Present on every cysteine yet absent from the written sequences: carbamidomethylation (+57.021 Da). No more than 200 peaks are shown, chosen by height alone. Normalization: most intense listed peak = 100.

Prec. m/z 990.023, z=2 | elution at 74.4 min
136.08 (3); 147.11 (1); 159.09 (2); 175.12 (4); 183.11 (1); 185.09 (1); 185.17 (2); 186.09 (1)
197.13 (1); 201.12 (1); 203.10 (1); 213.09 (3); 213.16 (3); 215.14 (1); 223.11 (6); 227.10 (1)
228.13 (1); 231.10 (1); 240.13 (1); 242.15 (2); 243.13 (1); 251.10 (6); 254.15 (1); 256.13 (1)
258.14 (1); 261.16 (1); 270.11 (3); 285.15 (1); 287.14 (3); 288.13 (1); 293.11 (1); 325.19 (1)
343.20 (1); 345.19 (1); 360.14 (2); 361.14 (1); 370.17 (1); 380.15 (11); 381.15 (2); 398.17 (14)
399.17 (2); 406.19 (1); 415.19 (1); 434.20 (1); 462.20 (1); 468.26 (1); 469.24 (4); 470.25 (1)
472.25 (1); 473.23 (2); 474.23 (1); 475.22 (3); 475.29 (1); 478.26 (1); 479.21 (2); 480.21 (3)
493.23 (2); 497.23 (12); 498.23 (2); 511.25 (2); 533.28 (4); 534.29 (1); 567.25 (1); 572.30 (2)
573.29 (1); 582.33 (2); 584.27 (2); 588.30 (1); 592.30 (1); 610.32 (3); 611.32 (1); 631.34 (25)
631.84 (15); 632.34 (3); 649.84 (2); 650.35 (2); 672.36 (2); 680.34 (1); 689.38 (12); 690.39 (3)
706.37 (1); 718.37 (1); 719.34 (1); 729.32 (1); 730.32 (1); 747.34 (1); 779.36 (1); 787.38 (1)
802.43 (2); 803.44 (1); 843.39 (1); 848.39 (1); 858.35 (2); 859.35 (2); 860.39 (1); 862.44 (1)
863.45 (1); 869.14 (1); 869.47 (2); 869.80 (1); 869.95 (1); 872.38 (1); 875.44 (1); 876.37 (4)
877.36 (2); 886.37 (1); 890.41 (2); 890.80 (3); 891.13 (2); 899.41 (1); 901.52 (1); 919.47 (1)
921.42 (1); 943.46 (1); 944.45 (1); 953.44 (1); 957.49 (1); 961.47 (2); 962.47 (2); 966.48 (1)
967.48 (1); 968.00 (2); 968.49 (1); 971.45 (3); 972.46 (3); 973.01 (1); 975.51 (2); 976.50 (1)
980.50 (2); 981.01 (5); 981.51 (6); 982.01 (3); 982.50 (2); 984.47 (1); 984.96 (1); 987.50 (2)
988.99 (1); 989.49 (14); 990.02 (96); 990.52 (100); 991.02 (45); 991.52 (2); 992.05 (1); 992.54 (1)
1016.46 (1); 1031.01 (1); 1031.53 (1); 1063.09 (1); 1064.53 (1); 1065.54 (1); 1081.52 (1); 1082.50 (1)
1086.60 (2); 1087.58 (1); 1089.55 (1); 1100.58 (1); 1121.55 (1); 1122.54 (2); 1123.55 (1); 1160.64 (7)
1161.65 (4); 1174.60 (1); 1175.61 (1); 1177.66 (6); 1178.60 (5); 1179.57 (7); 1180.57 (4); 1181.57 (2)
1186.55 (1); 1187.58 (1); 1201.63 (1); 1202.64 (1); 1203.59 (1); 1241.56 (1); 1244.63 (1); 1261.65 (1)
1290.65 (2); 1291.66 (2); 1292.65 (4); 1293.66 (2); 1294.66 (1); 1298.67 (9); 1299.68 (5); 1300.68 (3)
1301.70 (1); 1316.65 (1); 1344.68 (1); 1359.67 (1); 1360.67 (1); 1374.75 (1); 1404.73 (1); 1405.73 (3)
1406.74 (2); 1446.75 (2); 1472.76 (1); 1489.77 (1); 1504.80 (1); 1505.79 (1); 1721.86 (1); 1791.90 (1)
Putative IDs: {"LQTFLDGSLSIDRPNFR": "99%"}
Elemental formula: C88H139N25O27; Share of listed intensity explained: 52%; Backbone bonds with an ion: 10 of 16; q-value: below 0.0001; Protein: Bee-milk protein (100123792, A0A7M7GGZ9); Residues: 368-384; Protein's organism: Nasonia vitripennis; Residues the ladder does not order: L1-Q2, L5-D6, G7-S8, S10-I11, P14-F16
What each peak is:
175.12: y1
240.13: internal GSL-18
242.15: b2
258.14: internal GSL
325.19: b3-18
343.20: b3
472.25: b4-18
533.28: y4
534.29: y4 iso1
631.34: y11(2+)
631.84: y11(2+) iso1
632.34: y11(2+) iso2
672.36: y5-17
680.34: y12-17(2+)
689.38: y5
690.39: a6
718.37: b6
787.38: y6-17
862.44: b8
957.49: b9-18
975.51: b9
981.01: parent-18(2+)
981.51: parent-17(2+)
982.01: parent-17(2+) iso1
982.50: parent-17(2+) iso2
987.50: y8-17
990.02: parent(2+)
990.52: parent(2+) iso1
991.02: parent(2+) iso2
991.52: parent(2+) iso3
1100.58: y9-17
1175.61: b11
1244.63: y11-17
1261.65: y11
1290.65: b12
1291.66: b12 iso1
1359.67: y12-17
1360.67: y12-17 iso1
1446.75: b13
1472.76: y13-17
1489.77: y13
Looks chimeric with: TEEIVLLGGSDVTSGEITR (2+, m/z 988.52): b2 231.10, b3 360.14, b4 473.23, y11 1121.55, y14 1404.73

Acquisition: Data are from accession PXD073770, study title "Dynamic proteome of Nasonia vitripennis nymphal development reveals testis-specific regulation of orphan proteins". The sample under study is from Nasonia vitripennis. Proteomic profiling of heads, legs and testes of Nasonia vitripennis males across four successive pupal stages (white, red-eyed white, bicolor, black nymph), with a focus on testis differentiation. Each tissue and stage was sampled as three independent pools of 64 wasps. Digested with trypsin. Instrument used: Q Exactive HF.